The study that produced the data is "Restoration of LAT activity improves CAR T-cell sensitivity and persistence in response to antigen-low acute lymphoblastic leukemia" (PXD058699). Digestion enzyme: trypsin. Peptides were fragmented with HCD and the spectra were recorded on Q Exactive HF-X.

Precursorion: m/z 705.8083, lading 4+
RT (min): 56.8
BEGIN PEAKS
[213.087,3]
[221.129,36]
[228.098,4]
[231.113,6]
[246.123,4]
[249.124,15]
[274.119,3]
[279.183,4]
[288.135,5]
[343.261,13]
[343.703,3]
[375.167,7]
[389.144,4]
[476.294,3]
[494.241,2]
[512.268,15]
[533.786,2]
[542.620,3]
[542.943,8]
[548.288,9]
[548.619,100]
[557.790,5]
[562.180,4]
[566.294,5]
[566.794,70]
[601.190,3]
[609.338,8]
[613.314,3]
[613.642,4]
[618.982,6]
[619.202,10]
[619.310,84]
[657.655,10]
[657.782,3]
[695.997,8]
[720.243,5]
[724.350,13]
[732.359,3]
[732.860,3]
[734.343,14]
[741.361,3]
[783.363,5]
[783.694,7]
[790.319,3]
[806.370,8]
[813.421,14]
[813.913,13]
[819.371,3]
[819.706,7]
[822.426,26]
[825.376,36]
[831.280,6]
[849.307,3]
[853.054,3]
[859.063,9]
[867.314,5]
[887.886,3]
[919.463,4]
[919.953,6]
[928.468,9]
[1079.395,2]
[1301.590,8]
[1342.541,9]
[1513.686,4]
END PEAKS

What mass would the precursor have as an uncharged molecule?
2819.204 Da = 4 × (m/z − 1.00728).

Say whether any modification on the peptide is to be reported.
Yes, specifically phosphorylation on S4, a heavy SILAC label on R13, a heavy SILAC label on R22 and a heavy SILAC label on R23.

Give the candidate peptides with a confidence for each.
  FTGS(+79.97)FDDDPDPHR(+6.02)DPYGEEVDR(+6.02)R(+6.02): fairly high

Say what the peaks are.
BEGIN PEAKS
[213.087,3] internal DP
[221.129,36] a2
[228.098,4] ?
[231.113,6] b2-H2O
[246.123,4] ?
[249.124,15] b2
[274.119,3] ?
[279.183,4] y4++
[288.135,5] b3-H2O
[343.261,13] y2
[343.703,3] y5++
[375.167,7] b4-H3PO4
[389.144,4] ?
[476.294,3] ?
[494.241,2] ?
[512.268,15] internal DPHR(+6.02)
[533.786,2] ?
[542.620,3] ?
[542.943,8] ?
[548.288,9] ?
[548.619,100] y13+++
[557.790,5] y9-H2O++
[562.180,4] ?
[566.294,5] ?
[566.794,70] y9++
[601.190,3] ?
[609.338,8] ?
[613.314,3] ?
[613.642,4] ?
[618.982,6] ?
[619.202,10] ?
[619.310,84] y15+++
[657.655,10] y16+++
[657.782,3] ?
[695.997,8] y17+++
[720.243,5] ?
[724.350,13] internal PDPHR(+6.02)D
[732.359,3] ?
[732.860,3] ?
[734.343,14] y18+++
[741.361,3] ?
[783.363,5] y19+++
[783.694,7] y19+++ 13C
[790.319,3] ?
[806.370,8] ?
[813.421,14] y13-H2O++
[813.913,13] y13-NH3++
[819.371,3] ?
[819.706,7] ?
[822.426,26] y13++
[825.376,36] ?
[831.280,6] ?
[849.307,3] ?
[853.054,3] ?
[859.063,9] ?
[867.314,5] b8-H3PO4
[887.886,3] ?
[919.463,4] y15-H2O++
[919.953,6] y15-NH3++
[928.468,9] y15++
[1079.395,2] b10-H3PO4
[1301.590,8] ?
[1342.541,9] ?
[1513.686,4] ?
END PEAKS

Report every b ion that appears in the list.
b2.